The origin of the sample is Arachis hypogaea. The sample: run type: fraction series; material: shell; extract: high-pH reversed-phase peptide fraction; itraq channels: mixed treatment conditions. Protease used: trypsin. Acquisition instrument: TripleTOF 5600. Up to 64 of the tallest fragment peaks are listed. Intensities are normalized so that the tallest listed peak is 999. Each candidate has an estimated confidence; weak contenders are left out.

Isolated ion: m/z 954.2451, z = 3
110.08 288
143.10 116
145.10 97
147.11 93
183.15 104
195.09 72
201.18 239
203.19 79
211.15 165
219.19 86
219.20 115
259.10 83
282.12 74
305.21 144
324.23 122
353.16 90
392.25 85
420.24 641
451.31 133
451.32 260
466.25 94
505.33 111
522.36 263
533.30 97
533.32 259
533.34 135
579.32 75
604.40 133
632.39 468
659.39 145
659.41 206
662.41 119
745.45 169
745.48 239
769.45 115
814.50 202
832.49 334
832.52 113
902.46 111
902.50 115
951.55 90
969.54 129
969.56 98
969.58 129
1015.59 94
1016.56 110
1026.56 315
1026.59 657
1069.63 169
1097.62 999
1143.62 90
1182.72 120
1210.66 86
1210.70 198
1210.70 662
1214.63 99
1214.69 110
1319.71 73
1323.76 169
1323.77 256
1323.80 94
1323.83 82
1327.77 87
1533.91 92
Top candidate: [+304.2054]-DLVLSHGALIPLLAQLNEHAK[+304.2054] (favoured); alternatively [+304.2054]-DLVLSHGALLPLLAQLNEHAK[+304.2054] (outside chance)
Neutral mass: 2859.713 Da
What each peak is for the leading candidate:
195.09: HG internal
282.12: SHG internal
305.21: whole tag
324.23: LIP internal
392.25: a1
420.24: b1
451.32: y1
505.33: a2
522.36: y2
533.32: b2
604.40: a3
632.39: b3
659.41: y3
662.41: b10(2+)
745.48: b4
769.45: y11(2+)
814.50: b5-H2O
832.52: b5
902.50: y5
951.55: b6-H2O
969.56: b6
1015.59: y6
1026.59: b7
1069.63: a8
1097.62: b8
1143.62: y7
1182.72: a9
1210.70: b9
1214.69: y8
1323.80: b10
1327.77: y9
1533.91: b12